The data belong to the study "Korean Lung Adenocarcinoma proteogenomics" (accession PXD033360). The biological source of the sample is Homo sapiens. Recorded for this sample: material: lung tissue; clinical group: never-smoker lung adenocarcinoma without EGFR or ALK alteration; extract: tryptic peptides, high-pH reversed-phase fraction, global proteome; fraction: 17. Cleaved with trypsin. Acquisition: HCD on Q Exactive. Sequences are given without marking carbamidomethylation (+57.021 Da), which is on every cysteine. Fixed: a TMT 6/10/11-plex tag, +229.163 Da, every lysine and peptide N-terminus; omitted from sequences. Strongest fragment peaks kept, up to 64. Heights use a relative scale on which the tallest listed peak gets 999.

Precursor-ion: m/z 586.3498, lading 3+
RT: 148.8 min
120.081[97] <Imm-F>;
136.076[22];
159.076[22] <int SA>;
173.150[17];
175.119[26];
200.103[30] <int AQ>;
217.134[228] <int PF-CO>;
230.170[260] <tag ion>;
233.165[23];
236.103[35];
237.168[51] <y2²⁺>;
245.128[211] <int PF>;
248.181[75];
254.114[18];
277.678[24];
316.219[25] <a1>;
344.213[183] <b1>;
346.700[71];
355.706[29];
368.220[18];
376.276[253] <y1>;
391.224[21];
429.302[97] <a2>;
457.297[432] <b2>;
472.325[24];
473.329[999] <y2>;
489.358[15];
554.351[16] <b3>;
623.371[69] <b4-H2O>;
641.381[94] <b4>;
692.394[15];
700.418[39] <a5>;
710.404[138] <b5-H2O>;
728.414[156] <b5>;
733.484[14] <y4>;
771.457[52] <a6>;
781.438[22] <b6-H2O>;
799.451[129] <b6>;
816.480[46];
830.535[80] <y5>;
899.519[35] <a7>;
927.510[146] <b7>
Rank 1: NLPSSAQPFIPK - very strong
Mods: only the fixed ones | Chemical formula: C76[13C]8H135N17[15N]2O21 | Theoretical neutral mass: 1756.0289 Da | Precursor mass error: -0.8 ppm | Intensity explained: 89% | Backbone bonds with an ion: 10 of 11 | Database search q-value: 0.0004